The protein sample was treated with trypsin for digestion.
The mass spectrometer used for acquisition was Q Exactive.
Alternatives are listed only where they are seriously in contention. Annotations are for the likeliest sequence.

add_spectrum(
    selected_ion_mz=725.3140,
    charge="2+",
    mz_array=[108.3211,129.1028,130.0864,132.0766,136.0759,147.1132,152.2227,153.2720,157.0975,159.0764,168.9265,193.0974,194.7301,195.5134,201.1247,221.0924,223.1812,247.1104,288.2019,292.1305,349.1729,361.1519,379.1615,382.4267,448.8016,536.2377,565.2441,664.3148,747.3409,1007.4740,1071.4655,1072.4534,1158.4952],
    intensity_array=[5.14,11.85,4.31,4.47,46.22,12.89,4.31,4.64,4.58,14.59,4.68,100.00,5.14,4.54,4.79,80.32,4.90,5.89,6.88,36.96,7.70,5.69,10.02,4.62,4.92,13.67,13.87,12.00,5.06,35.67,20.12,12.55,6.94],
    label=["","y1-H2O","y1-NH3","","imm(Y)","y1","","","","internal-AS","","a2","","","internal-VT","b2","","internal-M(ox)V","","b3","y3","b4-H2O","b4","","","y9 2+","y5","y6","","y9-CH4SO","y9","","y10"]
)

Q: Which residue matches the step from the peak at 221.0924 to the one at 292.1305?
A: The interval measures 71.0381 and matches alanine (A), residue mass 71.0371.

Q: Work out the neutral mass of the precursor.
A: 1448.613 Da, calculated as (m/z − 1.00728) × 2.

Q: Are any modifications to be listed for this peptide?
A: Yes. Modification list: oxidation on M7.

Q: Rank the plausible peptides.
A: GYASPYM(ox)VTDSDK
Estimated confidence: 0.99

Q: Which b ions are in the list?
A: b2, b3 and b4.